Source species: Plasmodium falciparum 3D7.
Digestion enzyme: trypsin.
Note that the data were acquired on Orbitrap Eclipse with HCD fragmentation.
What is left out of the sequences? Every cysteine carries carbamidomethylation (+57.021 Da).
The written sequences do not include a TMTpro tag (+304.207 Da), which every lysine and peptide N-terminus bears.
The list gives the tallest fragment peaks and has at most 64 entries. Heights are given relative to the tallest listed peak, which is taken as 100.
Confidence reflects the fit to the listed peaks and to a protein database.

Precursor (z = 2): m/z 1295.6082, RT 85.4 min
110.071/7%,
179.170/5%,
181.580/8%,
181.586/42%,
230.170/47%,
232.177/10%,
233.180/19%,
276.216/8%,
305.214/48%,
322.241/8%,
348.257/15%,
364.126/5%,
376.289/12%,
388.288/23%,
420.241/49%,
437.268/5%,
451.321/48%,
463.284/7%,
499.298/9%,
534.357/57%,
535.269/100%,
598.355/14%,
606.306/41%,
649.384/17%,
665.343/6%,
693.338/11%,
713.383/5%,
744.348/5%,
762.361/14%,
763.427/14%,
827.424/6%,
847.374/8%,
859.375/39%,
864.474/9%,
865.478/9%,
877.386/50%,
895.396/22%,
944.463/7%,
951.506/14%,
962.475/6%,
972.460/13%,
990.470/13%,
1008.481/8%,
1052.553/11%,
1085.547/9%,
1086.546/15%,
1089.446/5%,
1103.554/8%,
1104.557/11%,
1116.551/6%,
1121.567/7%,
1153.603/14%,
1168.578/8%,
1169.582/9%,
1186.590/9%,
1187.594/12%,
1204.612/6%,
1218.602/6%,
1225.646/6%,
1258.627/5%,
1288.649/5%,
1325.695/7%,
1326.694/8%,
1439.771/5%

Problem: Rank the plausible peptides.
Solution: DDASSDILT(+79.97)ATTSTNDM(+15.99)K (good); DDASSDILTAT(+79.97)TSTNDM(+15.99)K (speculative)
Localization is not certain.

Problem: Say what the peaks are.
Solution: [(305.214, "whole tag"), (420.241, "b1"), (451.321, "y1"), (534.357, "y2-64"), (535.269, "b2"), (598.355, "y2"), (606.306, "b3"), (649.384, "y3-64"), (665.343, "a4"), (693.338, "b4"), (713.383, "y3"), (762.361, "b5-18"), (763.427, "y4-64"), (827.424, "y4"), (864.474, "y5-64"), (865.478, "y5-64 13C"), (877.386, "b6-18"), (895.396, "b6"), (951.506, "y6-64"), (990.470, "b7-18"), (1008.481, "b7"), (1052.553, "y7-64"), (1103.554, "b8-18"), (1104.557, "b8-18 13C"), (1116.551, "y7"), (1121.567, "b8"), (1153.603, "y8-64"), (1204.612, "b9-98"), (1288.649, "y9")]

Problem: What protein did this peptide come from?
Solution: protein-serine/threonine phosphatase (PF3D7_1138500, Q8IHY0), residues 291 to 308.

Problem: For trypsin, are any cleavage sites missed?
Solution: Count: 0.

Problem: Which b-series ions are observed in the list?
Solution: b1, b2, b3, b4, b6, b7 and b8.